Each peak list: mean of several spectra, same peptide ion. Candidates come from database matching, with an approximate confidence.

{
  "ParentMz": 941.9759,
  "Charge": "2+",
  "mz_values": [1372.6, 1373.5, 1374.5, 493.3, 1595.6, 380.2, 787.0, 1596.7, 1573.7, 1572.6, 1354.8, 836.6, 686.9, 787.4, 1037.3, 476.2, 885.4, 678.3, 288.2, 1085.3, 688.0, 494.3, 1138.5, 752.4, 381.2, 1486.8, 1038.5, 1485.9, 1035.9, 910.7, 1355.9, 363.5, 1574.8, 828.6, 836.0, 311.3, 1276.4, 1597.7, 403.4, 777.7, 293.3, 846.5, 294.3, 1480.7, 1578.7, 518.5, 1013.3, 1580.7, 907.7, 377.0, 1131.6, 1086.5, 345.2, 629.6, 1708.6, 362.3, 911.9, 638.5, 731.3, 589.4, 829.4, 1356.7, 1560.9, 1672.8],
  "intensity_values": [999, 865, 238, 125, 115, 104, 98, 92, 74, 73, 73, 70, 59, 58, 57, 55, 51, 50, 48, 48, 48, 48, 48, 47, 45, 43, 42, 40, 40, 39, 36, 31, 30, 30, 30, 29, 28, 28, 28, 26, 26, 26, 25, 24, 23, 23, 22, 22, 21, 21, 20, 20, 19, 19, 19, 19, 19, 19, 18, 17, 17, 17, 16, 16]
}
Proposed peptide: NPVSIPHTVWYADDIR 0.99
Modifications: none
Molecular formula: C86H127N23O25
Backbone bonds with an ion: 8 of 15
Order not fixed by the main ion series: N1-P2, S4-I5, P6-H7, V9-W10, Y11-D13, I15-R16
Ion assignments: y2 at 288.2, b3-H2O at 293.3, b3 at 311.3, b4-H2O at 380.2, y3 at 403.4, b5-H2O at 493.3, y11^2+ at 686.9, y6 at 752.4, y13^2+ at 787.0, y14^2+ at 836.6, b8 at 846.5, y8 at 1037.3, y8 iso1 at 1038.5, b10 at 1131.6, y9 at 1138.5, y11 at 1372.6, y11 iso1 at 1373.5, b13 at 1480.7, y13 at 1572.6, y13 iso1 at 1573.7, b14-NH3 at 1578.7, b14 at 1595.6, b14 iso1 at 1596.7

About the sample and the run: Organism(s): Escherichia coli. Fragmentation | CID. MS2 resolution: low (0.5 m/z tolerance).